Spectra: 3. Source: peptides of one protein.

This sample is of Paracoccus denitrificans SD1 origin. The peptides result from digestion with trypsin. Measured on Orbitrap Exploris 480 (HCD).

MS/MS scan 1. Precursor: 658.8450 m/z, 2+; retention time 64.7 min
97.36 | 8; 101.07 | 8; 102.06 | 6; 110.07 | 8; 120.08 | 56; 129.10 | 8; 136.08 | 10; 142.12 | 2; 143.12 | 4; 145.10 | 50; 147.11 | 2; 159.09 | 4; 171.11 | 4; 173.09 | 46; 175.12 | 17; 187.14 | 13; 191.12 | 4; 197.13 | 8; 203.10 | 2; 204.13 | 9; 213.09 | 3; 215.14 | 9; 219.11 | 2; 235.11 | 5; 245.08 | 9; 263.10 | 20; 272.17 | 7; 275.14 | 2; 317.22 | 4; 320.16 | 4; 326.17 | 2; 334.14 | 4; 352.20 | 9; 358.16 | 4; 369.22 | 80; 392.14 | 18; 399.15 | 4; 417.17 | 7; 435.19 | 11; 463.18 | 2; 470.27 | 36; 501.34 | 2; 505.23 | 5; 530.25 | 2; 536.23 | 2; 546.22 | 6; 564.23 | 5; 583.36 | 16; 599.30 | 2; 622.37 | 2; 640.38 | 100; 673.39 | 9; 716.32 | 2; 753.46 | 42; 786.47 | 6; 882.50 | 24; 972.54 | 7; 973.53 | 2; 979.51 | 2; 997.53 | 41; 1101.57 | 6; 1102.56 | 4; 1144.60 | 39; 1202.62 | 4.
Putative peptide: TAFDELGLTPPR (very strong)
Annotated peaks:
m/z 175.12: y1+
m/z 272.17: y2+
m/z 369.22: y3+
m/z 470.27: y4+
m/z 583.36: y5+
m/z 640.38: y6+
m/z 753.46: y7+
m/z 882.50: y8+
m/z 997.53: y9+
m/z 1144.60: y10+
m/z 173.09: b2+
m/z 320.16: b3+
m/z 435.19: b4+
m/z 564.23: b5+
m/z 352.20: y3-NH3+
m/z 622.37: y6-H2O+
m/z 546.22: b5-H2O+
m/z 716.32: b7-H2O+
m/z 145.10: a2+
m/z 536.23: a5+
m/z 143.12: int LG-CO
m/z 171.11: int LG
m/z 187.14: int LT-CO
m/z 191.12: int AF-CO
m/z 197.13: int LT-H2O
m/z 215.14: int LT
m/z 219.11: int AF
m/z 235.11: int FD-CO
m/z 245.08: int DE
m/z 263.10: int FD
m/z 334.14: int AFD
m/z 358.16: int DEL
m/z 392.14: int FDE
m/z 463.18: int AFDE
m/z 505.23: int FDEL
m/z 102.06: immonium E
m/z 120.08: immonium F

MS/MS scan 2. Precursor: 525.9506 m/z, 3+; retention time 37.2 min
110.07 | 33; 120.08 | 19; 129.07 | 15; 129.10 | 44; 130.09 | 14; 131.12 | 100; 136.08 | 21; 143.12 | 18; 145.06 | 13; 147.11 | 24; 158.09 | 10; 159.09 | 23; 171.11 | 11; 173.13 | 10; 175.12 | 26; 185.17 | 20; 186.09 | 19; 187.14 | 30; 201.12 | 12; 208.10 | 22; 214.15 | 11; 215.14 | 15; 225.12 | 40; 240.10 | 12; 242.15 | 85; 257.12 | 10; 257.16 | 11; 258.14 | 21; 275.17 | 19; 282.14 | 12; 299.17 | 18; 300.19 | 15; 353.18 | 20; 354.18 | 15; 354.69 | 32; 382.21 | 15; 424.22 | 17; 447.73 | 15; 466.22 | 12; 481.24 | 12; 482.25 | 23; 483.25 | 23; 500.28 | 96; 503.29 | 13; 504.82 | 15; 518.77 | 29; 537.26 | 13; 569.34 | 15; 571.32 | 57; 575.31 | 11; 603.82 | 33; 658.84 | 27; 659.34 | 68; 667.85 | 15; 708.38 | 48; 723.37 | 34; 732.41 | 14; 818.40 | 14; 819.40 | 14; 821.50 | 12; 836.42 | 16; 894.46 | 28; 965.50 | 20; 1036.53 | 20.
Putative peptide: LQQGLAAWHAPQQK (very strong)
Annotated peaks:
m/z 147.11: y1+
m/z 275.17: y2+
m/z 500.28: y4+
m/z 571.32: y5+
m/z 708.38: y6+
m/z 354.69: y6++
m/z 894.46: y7+
m/z 447.73: y7++
m/z 965.50: y8+
m/z 483.25: y8++
m/z 1036.53: y9+
m/z 518.77: y9++
m/z 575.31: y10++
m/z 603.82: y11++
m/z 667.85: y12++
m/z 242.15: b2+
m/z 129.10: y1-H2O+
m/z 130.09: y1-NH3+
m/z 257.16: y2-H2O+
m/z 258.14: y2-NH3+
m/z 659.34: y12-NH3++
m/z 723.37: y13-NH3++
m/z 225.12: b2-NH3+
m/z 353.18: b3-NH3+
m/z 214.15: a2+
m/z 143.12: int GL-CO
m/z 158.09: int QG-CO
m/z 171.11: int GL
m/z 186.09: int QG
m/z 257.12: int QQ
m/z 299.17: int QGL
m/z 354.18: int PQQ
m/z 110.07: immonium H
m/z 159.09: immonium W

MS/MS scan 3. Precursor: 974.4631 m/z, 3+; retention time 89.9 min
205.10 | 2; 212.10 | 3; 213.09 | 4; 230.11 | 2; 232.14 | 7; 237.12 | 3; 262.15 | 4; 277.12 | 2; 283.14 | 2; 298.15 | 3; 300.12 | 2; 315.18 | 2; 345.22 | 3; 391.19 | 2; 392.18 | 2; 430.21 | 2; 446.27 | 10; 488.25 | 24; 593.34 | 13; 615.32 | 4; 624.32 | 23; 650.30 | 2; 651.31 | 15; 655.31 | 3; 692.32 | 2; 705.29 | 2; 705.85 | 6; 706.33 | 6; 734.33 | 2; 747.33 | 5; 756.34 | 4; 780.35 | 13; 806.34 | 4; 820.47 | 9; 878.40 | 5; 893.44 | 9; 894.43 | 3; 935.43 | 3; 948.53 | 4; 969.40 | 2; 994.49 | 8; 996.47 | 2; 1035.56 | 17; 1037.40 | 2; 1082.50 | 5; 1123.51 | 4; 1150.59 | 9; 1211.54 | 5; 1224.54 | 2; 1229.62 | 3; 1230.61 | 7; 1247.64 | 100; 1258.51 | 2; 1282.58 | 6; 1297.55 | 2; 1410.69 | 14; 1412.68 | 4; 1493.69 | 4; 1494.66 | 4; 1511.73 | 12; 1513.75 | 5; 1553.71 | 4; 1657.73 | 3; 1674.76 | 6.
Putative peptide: WKDYLGDGFEAQTYPDSQNLFTLGR (very strong)
Annotated peaks:
m/z 232.14: y2+
m/z 345.22: y3+
m/z 446.27: y4+
m/z 593.34: y5+
m/z 820.47: y7+
m/z 948.53: y8+
m/z 1035.56: y9+
m/z 1150.59: y10+
m/z 1247.64: y11+
m/z 624.32: y11++
m/z 1410.69: y12+
m/z 705.85: y12++
m/z 1511.73: y13+
m/z 315.18: b2+
m/z 430.21: b3+
m/z 878.40: b7+
m/z 935.43: b8+
m/z 1082.50: b9+
m/z 1211.54: b10+
m/z 1282.58: b11+
m/z 756.34: b13++
m/z 1674.76: b14+
m/z 1229.62: y11-H2O+
m/z 1230.61: y11-NH3+
m/z 615.32: y11-H2O++
m/z 298.15: b2-NH3+
m/z 1493.69: b13-H2O+
m/z 1494.66: b13-NH3+
m/z 747.33: b13-H2O++
m/z 1657.73: b14-NH3+
m/z 205.10: int GF
m/z 212.10: int QT-H2O
m/z 213.09: int PD
m/z 230.11: int QT
m/z 277.12: int FE
m/z 300.12: int PDS
m/z 392.18: int DYL
m/z 655.31: int PDSQNL

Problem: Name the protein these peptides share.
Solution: Probable sugar-binding periplasmic protein (Pden_2472, A1B4W5).

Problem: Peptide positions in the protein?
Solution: TAFDELGLTPPR (145-156), WKDYLGDGFEAQTYPDSQNLFTLGR (231-255), LQQGLAAWHAPQQK (406-419).

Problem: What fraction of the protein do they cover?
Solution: In residues: 51 of 419, or 12%.